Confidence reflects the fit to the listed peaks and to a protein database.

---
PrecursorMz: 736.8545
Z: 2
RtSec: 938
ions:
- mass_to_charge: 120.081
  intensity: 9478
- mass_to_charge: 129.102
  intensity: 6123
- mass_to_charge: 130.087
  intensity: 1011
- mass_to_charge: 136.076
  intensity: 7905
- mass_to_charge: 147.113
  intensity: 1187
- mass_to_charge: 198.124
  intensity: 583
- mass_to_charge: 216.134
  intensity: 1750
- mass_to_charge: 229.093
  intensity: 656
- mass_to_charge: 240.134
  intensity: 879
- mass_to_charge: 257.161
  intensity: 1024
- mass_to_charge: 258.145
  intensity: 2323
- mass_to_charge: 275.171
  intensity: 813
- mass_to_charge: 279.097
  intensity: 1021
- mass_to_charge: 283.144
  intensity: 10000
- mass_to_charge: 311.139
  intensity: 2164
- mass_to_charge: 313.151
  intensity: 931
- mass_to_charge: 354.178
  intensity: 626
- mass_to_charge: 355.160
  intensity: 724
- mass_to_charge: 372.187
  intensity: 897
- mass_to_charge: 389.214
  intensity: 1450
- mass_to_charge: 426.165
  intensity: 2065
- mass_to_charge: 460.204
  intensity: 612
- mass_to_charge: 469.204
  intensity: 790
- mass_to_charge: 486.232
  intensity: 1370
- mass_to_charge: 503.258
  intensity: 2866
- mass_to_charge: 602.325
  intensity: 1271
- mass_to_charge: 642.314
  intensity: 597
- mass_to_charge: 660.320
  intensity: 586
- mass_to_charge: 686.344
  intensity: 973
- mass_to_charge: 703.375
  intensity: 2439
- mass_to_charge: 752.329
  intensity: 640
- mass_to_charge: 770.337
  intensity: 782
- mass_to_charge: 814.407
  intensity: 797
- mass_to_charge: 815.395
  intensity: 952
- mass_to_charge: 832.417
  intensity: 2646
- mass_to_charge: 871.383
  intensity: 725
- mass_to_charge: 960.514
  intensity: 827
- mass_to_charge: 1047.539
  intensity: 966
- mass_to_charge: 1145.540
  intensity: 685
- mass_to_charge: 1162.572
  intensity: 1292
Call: FYDSKETVNNQK
Conf.: 99%
Formula: C64H97N17O23 | Calculated monoisotopic mass: 1471.6943 Da | Intensity explained: 93% | Cleavages seen: 10 of 11 | Stretches of unproven order: F1-Y2
Fragment matches:
147.11 y1
275.17 y2
389.21 y3
503.26 y4
602.33 y5
703.38 y6
832.42 y7
960.51 y8
1047.54 y9
1162.57 y10
311.14 b2
426.17 b3
770.34 b6
871.38 b7
129.10 y1-H2O
130.09 y1-NH3
257.16 y2-H2O
258.15 y2-NH3
372.19 y3-NH3
486.23 y4-NH3
686.34 y6-NH3
814.41 y7-H2O
815.40 y7-NH3
1145.54 y10-NH3
752.33 b6-H2O
283.14 a2
198.12 internal SK-H2O
216.13 internal SK
229.09 internal NN
279.10 internal YD
460.20 internal DSKE
120.08 F immonium
136.08 Y immonium

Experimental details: Conditions of this sample: run type: standard. Fragmentation mode: HCD. Source: synthetic peptides.